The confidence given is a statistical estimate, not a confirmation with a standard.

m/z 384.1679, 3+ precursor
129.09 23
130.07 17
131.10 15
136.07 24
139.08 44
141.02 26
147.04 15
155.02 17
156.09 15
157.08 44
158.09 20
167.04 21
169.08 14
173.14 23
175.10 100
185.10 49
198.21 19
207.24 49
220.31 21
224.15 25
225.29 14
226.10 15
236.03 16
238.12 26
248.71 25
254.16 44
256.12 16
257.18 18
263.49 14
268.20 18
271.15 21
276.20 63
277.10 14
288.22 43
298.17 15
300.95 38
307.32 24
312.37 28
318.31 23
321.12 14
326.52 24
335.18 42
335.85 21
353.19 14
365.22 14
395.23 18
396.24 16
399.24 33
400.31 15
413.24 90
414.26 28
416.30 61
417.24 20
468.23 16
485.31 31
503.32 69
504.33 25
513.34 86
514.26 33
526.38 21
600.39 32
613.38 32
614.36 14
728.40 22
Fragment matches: 175.10: y1, 276.20: y2, 413.24: y3, 207.24: y3++, 526.38: y4, 613.38: y5, 307.32: y5++, 728.40: y6, 157.08: y1-H2O, 167.04: b2-H3PO4, 254.16: b3-H3PO4, 395.23: y3-H2O or a4, 414.26: y3 isotope, 614.36: y5 isotope
Candidate: S[+79.9663]PSADSIHTR (likely, 70%) or SPS[+79.9663]ADSIHTR (long shot, 30%)
From protein: Phosphatidylinositide phosphatase SAC2 (Inpp5f, Q8CDA1); Organism: Mus musculus; Observed mass: 1149.482 Da

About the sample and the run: organism=Mus musculus. Instrument = Orbitrap Fusion Lumos. MS2 resolution: low (0.5 m/z tolerance).